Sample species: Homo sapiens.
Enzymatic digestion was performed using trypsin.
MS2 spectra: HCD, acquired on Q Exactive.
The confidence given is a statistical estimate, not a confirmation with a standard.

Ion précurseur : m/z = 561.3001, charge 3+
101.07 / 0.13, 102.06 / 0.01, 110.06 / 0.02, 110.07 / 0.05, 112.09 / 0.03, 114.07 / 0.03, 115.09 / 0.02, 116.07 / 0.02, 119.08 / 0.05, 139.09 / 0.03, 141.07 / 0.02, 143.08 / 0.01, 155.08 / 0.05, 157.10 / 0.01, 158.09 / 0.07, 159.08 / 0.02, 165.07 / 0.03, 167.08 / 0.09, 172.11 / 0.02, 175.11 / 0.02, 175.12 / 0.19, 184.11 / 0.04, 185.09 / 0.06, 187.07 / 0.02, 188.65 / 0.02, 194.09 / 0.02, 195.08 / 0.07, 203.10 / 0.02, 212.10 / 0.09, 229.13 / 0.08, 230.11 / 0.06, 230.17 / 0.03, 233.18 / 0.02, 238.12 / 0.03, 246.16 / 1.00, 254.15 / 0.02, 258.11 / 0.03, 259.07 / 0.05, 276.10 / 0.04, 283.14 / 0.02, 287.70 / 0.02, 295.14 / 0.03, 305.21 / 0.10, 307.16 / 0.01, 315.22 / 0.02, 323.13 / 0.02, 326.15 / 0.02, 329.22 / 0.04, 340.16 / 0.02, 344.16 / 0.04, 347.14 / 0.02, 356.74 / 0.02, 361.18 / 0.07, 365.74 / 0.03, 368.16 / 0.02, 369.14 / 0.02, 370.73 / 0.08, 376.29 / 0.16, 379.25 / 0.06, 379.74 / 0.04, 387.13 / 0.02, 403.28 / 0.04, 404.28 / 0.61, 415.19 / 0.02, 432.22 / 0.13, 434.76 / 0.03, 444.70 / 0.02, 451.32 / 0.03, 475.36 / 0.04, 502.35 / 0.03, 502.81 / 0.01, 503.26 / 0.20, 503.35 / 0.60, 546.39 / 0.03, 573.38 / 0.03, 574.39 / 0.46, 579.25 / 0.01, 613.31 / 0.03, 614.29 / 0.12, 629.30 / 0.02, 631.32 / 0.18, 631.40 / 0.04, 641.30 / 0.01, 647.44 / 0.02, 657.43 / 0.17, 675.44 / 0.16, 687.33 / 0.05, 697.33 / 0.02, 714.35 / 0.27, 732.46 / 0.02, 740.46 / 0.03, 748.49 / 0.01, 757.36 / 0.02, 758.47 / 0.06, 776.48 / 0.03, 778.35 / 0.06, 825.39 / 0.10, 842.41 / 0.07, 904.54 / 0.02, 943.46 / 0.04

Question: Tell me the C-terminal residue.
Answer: Arginine, i.e. R.

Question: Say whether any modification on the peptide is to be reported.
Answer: Yes, list a TMTpro tag on the N-terminus and oxidation on M7.

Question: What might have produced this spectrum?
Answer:
  [+304.2071]-VVATTQM[+15.9949]QAADAR	confident

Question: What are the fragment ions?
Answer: 101.07 -> immonium Q | 112.09 -> immonium R-NH3 | 115.09 -> int(AA-CO) | 143.08 -> int(AA) | 158.09 -> y1-NH3 | 159.08 -> int(AD-CO) | 175.11 -> int(TT-CO) | 175.12 -> y1 | 185.09 -> int(TT-H2O) | 187.07 -> int(AD) | 203.10 -> int(TT) | 212.10 -> int(TQ-H2O) | 229.13 -> y2-NH3 | 230.11 -> int(TQ) | 246.16 -> y2 | 258.11 -> int(AAD) | 276.10 -> int(QM[+15.9949]) | 305.21 -> whole tag | 307.16 -> y6-H2O^2 | 344.16 -> y3-NH3 | 347.14 -> int(M[+15.9949]QA) | 361.18 -> y3 | 376.29 -> a1 | 404.28 -> b1 | 415.19 -> y4-NH3 | 432.22 -> y4 | 444.70 -> y8-H2O^2 | 475.36 -> a2 | 503.26 -> y5 | 503.35 -> b2 | 546.39 -> a3 | 574.39 -> b3 | 613.31 -> y6-H2O | 614.29 -> y6-NH3 | 631.32 -> y6 | 647.44 -> a4 | 657.43 -> b4-H2O | 675.44 -> b4 | 714.35 -> y7-CH4SO | 748.49 -> a5 | 758.47 -> b5-H2O | 776.48 -> b5 | 778.35 -> y7 | 842.41 -> y8-CH4SO | 904.54 -> b6 | 943.46 -> y9-CH4SO

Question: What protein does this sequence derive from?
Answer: Aminopeptidase N (ANPEP, P15144), residues 206 to 218.

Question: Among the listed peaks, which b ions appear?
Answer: b1, b2, b3, b4, b5 and b6.